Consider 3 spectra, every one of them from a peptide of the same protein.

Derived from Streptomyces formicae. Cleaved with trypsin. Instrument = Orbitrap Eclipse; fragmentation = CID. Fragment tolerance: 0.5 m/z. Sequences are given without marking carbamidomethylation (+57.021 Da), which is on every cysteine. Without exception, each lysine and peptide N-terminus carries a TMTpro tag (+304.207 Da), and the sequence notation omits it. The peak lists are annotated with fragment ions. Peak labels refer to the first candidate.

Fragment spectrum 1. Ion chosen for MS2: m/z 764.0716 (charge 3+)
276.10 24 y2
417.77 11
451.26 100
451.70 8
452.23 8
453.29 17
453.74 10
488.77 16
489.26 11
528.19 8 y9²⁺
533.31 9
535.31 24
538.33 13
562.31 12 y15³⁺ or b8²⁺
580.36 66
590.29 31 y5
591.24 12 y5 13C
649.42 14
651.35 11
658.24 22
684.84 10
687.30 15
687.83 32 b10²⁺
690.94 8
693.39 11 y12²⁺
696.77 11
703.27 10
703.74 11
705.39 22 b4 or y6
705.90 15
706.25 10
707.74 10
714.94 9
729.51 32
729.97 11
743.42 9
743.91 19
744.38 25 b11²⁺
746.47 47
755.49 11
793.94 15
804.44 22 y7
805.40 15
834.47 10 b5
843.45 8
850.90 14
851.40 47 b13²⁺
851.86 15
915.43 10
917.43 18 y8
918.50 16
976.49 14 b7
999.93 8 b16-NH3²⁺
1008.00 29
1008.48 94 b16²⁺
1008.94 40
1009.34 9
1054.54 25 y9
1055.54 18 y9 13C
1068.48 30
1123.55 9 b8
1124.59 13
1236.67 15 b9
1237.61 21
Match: AETVEAAFLHLVDQADTR, 99%

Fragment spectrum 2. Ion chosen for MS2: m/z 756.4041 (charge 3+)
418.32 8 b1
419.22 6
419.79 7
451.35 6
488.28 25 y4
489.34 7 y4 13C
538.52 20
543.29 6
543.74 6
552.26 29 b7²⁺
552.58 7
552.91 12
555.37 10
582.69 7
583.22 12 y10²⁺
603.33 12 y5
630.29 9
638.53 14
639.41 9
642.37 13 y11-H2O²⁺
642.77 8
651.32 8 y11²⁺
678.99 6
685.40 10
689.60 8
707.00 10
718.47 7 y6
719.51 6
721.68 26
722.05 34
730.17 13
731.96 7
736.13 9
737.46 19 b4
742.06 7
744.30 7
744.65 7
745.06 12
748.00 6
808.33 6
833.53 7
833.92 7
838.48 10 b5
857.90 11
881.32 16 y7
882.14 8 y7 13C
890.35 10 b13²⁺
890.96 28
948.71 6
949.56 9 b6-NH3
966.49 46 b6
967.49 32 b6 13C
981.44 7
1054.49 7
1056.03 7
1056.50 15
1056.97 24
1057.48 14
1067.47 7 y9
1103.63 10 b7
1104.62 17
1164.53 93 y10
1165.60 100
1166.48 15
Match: IGYVTQHPSVYDDLTVR, 99%

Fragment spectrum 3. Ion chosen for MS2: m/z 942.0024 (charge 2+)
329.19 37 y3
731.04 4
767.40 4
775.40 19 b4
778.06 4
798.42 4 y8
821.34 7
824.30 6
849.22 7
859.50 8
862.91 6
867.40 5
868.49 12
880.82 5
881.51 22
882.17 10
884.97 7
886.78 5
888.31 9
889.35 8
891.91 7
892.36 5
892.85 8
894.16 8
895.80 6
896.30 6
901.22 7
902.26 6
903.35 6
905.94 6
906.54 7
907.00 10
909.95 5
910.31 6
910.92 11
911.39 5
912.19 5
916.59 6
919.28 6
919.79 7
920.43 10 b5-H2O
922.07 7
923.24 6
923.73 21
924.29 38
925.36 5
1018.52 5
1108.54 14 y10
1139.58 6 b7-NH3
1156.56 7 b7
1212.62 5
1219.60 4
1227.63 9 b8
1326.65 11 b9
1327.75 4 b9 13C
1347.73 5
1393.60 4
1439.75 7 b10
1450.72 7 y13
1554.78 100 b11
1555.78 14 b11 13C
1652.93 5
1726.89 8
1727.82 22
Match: QNLDYFAAVLDPGR, 99%

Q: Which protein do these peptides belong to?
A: Putative ABC transporter ATP-binding protein (KY5_4521, A0A291QCW2).

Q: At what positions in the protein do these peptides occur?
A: IGYVTQHPSVYDDLTVR (100-116), QNLDYFAAVLDPGR (117-130), AETVEAAFLHLVDQADTR (252-269).

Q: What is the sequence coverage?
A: 18% coverage, from 49 of 273 residues.